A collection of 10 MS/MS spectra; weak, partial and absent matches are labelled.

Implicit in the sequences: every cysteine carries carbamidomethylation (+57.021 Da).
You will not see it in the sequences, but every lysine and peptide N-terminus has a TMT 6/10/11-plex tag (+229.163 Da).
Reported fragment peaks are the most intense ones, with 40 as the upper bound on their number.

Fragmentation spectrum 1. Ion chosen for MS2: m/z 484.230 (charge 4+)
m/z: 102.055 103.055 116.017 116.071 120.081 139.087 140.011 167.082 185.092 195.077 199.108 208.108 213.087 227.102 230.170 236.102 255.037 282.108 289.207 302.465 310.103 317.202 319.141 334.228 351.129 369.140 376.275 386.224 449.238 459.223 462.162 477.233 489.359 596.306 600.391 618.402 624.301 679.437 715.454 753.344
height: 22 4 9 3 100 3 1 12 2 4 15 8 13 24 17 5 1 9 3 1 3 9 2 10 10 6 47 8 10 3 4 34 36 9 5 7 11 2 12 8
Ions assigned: 102.055 [immonium E] | 120.081 [immonium F] | 185.092 [int PD-CO] | 199.108 [int PE-CO] | 213.087 [int PD] | 227.102 [int PE] | 230.170 [cleaved tag] | 255.037 [int SS(+79.97)] | 289.207 [a1] | 317.202 [b1] | 376.275 [y1] | 449.238 [a2] | 459.223 [b2-H2O] | 477.233 [b2] | 489.359 [y2] | 596.306 [a3] | 600.391 [y3-H2O] | 618.402 [y3] | 624.301 [b3] | 715.454 [y4] | 753.344 [b4]
Match: SCFESS(+79.97)PDPELK
Probability: 80%
Next best: SCFES(+79.97)SPDPELK - 15%
Too few site-determining ions to place the modification firmly.

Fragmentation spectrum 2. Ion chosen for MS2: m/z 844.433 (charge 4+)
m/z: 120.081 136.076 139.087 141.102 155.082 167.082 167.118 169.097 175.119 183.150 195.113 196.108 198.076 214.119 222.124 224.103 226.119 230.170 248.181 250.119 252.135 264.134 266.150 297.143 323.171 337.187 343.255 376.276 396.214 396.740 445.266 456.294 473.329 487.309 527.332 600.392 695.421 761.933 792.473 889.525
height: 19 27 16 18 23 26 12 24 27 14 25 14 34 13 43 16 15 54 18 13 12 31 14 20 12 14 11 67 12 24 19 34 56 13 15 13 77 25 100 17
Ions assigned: none
Match: no confident match

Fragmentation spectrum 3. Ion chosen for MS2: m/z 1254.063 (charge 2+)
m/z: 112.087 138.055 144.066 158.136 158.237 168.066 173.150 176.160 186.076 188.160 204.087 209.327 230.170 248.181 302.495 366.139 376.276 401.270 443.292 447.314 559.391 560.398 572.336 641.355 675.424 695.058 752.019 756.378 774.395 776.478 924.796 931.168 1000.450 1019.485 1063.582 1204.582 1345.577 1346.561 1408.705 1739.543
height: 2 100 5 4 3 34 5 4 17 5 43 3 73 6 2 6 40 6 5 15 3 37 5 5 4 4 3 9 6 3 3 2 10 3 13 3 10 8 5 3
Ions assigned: none
Match: unidentified

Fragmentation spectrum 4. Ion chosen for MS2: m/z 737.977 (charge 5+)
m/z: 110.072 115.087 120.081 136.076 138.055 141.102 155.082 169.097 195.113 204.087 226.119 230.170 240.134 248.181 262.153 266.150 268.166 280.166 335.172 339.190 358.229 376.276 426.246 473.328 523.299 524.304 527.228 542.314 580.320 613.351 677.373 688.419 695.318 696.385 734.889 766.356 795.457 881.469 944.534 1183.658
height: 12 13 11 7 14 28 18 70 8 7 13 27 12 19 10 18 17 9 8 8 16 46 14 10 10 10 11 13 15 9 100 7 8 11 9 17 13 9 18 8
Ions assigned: none
Match: unknown

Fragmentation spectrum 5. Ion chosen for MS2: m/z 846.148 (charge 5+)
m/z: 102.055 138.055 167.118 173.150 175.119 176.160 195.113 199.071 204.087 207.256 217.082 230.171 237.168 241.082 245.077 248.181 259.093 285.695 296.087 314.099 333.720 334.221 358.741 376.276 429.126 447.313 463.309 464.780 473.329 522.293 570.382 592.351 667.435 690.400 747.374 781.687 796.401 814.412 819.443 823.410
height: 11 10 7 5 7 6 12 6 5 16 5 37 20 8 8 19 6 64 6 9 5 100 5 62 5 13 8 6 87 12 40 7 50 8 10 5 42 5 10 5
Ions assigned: none
Match: none found

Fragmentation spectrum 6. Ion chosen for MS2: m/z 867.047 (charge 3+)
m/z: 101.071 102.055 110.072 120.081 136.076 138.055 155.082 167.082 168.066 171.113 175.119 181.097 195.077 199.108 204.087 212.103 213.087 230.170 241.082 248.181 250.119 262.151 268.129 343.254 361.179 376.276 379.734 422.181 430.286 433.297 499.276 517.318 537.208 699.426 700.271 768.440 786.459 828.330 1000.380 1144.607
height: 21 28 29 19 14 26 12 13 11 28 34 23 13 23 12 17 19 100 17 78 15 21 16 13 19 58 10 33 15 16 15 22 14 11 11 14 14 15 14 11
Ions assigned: none
Match: no reliable match

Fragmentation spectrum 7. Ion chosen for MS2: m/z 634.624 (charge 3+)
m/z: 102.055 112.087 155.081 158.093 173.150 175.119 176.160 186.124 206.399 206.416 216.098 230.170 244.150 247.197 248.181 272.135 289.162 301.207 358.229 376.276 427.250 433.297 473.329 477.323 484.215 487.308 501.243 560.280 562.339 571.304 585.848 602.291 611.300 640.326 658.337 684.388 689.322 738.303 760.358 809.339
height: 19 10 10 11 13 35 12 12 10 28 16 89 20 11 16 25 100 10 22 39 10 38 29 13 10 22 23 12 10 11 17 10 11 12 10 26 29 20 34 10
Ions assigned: none
Match: unidentified

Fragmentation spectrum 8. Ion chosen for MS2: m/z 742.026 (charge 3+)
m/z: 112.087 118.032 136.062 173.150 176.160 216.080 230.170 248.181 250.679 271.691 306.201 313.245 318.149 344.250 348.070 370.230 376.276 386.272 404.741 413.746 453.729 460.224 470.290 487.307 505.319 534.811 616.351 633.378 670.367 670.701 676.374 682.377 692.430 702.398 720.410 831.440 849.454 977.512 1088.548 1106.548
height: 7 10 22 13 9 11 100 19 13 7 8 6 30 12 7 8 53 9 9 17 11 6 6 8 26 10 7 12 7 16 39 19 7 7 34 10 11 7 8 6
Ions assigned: none
Match: not identified

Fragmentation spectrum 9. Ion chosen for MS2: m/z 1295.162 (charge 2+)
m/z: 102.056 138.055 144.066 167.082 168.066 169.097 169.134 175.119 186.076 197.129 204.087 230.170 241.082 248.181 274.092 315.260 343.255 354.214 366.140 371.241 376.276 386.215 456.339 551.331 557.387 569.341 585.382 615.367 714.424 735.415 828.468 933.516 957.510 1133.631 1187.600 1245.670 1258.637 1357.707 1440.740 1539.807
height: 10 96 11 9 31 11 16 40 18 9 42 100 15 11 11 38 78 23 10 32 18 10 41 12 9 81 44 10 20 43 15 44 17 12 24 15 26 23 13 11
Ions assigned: none
Match: no confident match

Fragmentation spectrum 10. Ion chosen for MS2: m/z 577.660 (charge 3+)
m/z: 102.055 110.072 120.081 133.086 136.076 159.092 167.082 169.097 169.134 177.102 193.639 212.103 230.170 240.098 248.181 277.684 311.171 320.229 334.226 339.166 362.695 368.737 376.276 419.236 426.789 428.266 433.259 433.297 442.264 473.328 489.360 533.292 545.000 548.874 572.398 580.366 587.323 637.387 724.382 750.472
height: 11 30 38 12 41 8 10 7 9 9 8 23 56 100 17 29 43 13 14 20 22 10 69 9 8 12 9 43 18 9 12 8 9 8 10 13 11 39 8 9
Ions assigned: 102.055 [immonium E] | 120.081 [immonium F] | 193.639 [b1 2+] | 230.170 [cleaved tag] | 277.684 [b3-H3PO4 2+] | 334.226 [b4-H3PO4 2+] | 376.276 [y1] | 433.297 [y2] | 442.264 [b6-H3PO4 2+] | 545.000 [p-H3PO4 3+] | 580.366 [y3] | 637.387 [y4] | 750.472 [y5]
Match: RVS(+79.97)LSEIGFGK
Probability: 98%
Modified residues: phosphorylation on S3
Chemical formula: C69[13C]8H130N17[15N]2O23P

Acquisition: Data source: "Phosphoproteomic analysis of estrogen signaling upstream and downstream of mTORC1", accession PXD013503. Taxon: Homo sapiens. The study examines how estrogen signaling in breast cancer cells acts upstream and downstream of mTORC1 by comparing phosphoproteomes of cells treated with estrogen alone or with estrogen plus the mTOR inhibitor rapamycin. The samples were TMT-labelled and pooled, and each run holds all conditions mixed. Cells digested with trypsin, TMT-labelled, phosphopeptide-enriched and fractionated; LC-MS/MS on a Q Exactive. The experiment used Q Exactive as its mass spectrometer.